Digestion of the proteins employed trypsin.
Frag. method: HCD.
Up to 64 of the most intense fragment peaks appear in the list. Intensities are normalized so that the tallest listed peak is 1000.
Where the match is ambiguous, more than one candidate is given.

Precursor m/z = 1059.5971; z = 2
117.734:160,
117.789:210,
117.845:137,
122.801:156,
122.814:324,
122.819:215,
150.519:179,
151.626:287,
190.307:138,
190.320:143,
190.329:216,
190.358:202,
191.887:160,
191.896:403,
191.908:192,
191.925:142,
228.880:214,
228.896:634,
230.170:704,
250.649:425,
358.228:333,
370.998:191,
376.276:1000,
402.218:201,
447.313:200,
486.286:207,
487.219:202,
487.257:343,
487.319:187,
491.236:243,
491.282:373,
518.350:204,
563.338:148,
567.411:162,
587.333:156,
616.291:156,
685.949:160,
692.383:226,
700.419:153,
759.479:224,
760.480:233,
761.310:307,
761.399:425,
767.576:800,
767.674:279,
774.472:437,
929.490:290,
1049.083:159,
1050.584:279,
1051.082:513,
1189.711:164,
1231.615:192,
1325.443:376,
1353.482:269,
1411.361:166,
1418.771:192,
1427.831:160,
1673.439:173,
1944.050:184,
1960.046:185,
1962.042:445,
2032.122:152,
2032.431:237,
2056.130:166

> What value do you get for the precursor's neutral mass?
2117.180 Da, where the mass equals 2 times (m/z − 1.00728).

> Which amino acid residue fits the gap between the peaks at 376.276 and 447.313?
Peak-to-peak difference 71.037; matches alanine (A), residue mass 71.037.

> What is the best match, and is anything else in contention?
[TMT6plex]-QQTINDLTSQLEAAK[TMT6plex] [firm, 99%]

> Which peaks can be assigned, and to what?
| m/z | ion |
|---|---|
| 230.17 | intact tag |
| 358.23 | b1 |
| 376.28 | y1 |
| 447.31 | y2 |
| 486.29 | b2 |
| 518.35 | y3 |
| 587.33 | b3 |
| 700.42 | b4 |
| 760.48 | y5 |
| 929.49 | b6 |
| 1050.58 | precursor-H2O²⁺ |
| 1051.08 | precursor-NH3²⁺ |
| 1418.77 | y11 |

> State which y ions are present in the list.
y1, y2, y3, y5 and y11.